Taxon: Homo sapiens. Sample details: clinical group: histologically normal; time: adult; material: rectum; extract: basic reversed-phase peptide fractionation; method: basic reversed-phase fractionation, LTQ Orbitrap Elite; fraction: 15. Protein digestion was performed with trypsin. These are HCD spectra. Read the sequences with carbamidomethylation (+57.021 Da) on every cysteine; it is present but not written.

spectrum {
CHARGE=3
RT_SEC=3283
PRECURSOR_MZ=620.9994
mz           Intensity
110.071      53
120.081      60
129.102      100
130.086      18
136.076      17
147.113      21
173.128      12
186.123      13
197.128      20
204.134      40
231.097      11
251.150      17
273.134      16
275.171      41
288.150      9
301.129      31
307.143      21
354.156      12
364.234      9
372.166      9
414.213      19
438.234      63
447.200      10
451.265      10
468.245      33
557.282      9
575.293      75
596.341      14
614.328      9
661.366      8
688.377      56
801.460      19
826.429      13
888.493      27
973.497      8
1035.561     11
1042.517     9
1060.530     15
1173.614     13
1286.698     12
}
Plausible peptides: {"[Gln->pyro-Glu]-QLKDKTEFSIIHYAGK": "99%"}
Molecular formula: C86H133N21O25 | Calculated mass: 1859.9781 Da | Mass error: -1.0 ppm | Explained intensity: 92% | Cleavages seen: 11 of 15 | Protein match: Myosin-11 (MYH11, P35749) | Protein's organism: Homo sapiens | Precursor neutral mass: 1859.976 Da | Order not shown by the fragments: Q1-D4, T6-E7
Fragment ions:
110.071  imm H
120.081  imm F
129.102  y1-H2O
130.086  y1-NH3
136.076  imm Y
147.113  y1
186.123  y2-H2O
197.128  a2
204.134  y2
231.097  int(TE)
251.150  int(IH)
273.134  int(HY-CO)
275.171  y3
288.150  y5++
301.129  int(HY)
364.234  int(IIH)
372.166  int(HYA)
414.213  int(IHY)
438.234  y4
451.265  int(SIIH)
468.245  b4
575.293  y5
596.341  b5
688.377  y6
801.460  y7
826.429  b7
888.493  y8
973.497  b8
1035.561  y9
1042.517  b9-H2O
1060.530  b9
1173.614  b10
1286.698  b11